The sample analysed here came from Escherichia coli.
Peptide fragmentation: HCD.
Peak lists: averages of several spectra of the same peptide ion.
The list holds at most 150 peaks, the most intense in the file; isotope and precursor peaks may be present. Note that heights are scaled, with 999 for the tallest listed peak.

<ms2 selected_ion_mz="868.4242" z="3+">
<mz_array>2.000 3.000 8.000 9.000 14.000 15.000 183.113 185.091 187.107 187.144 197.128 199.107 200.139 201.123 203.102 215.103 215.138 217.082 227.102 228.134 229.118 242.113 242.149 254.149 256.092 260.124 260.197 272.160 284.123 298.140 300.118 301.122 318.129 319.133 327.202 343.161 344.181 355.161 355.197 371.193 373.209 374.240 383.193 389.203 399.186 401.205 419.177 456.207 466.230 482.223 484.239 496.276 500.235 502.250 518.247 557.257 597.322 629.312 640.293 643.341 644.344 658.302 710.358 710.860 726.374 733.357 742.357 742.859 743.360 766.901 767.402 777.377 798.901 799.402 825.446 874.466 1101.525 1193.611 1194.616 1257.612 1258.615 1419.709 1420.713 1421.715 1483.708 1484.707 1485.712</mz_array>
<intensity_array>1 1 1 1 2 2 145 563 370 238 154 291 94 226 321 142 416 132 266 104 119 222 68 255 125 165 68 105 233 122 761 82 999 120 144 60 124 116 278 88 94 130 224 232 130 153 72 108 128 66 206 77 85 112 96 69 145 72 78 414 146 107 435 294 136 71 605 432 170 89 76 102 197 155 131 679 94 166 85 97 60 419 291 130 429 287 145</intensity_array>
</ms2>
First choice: TTDVTGTIELPEGVEM(+57.02)VMPGDNIK
Confidence: favoured, 65%
Competing matches: TTDVTGTIELPEGVEMVM(+57.02)PGDNIK (outside chance, 20%); something else (outside chance, 15%)
Localization is not certain.
Peak assignments, taking the likeliest candidate: 185.091 is b2-H2O+, 203.102 is b2+, 242.113 is internal TGT-H2O, 254.149 is internal GTI-H2O, 260.124 is internal TGT, 260.197 is y2+, 272.160 is internal GTI, 284.123 is internal PEG, 300.118 is b3-H2O+, 301.122 is b3-H2O+ isotope, 318.129 is b3+, 319.133 is b3+ isotope, 343.161 is internal DNI, 344.181 is internal TIE, 373.209 is internal TGTI, 374.240 is y3+, 383.193 is internal PEGV, 399.186 is b4-H2O+, 401.205 is internal GTIE, 419.177 is internal M(+57.02)VM, 500.235 is b5-H2O+, 518.247 is b5+, 557.257 is b6-H2O+, 643.341 is y6+, 644.344 is y6+ isotope, 658.302 is b7-H2O+, 1257.612 is b12+, 1258.615 is b12+ isotope